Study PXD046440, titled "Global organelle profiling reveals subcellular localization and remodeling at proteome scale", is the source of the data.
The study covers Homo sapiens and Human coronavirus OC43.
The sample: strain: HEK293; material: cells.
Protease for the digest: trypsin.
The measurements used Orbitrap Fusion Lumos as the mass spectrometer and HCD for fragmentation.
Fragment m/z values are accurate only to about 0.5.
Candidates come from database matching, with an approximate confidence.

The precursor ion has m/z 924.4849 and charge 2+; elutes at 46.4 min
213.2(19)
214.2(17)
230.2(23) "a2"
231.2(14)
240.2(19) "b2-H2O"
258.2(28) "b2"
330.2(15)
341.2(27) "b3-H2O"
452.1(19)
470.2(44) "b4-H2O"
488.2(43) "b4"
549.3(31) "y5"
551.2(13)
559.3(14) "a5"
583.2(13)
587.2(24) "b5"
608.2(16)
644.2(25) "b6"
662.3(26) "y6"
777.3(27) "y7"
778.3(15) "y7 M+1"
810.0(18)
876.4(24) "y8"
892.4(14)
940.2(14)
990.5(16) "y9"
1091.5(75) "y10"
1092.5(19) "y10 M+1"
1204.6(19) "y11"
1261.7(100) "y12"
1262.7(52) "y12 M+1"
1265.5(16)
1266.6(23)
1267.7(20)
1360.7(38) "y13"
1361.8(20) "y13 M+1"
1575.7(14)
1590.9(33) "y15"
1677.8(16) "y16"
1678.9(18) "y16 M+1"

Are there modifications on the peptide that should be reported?
Yes (carbamidomethylation on the N-terminus).

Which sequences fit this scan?
[+57.0215]-ISTEVGITNVDLSTVDK
Reliability: 0.85

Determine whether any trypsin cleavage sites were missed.
There are none.